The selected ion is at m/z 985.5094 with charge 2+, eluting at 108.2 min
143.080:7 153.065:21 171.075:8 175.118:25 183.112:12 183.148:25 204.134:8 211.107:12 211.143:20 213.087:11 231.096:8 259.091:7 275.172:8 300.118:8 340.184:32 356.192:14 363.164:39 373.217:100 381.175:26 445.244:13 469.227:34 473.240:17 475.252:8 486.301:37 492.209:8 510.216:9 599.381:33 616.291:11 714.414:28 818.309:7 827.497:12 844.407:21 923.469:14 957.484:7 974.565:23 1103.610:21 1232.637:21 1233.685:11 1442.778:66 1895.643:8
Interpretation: [Gln->pyro-Glu]-QVSTEPLEEFLDLLPTR
Match probability: 99%
Precursor mass error: -0.1 ppm
Explained intensity: 74%
Bond coverage: 11 of 16
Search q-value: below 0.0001
Species: Nitrospira moscoviensis
Order not fixed by the main ion series: Q1-V2, S3-E5, P6-L7, P15-T16
Interpreted peaks: {"373.22": "y3+", "1442.78": "y12+", "486.30": "y4+", "469.23": "internal EPLE", "599.38": "y5+", "340.18": "internal EPL", "714.41": "y6+", "381.18": "b4-H2O+", "183.15": "internal PL-CO", "175.12": "y1+", "974.57": "y8+", "1232.64": "y10+", "1103.61": "y9+", "211.14": "internal PL", "356.19": "y3-NH3+", "211.11": "b2+", "827.50": "y7+", "183.11": "a2+", "213.09": "internal TE-H2O", "616.29": "internal PLEEF", "510.22": "b5-H2O+", "231.10": "internal TE", "259.09": "internal EE"}

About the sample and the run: The sample under study is from Nitrospira moscoviensis. The sample: run type: fraction series; strain: M-1; genome: NZ_CP011801.1; material: cells; medium: NOB mineral salts medium with nitrite; setting: membrane bioreactor, steady state; extract: soluble protein fraction, high pH reversed-phase fractionated; fraction: high pH fraction 6. The proteins had been digested by trypsin. Tandem mass spectra were obtained on Q Exactive.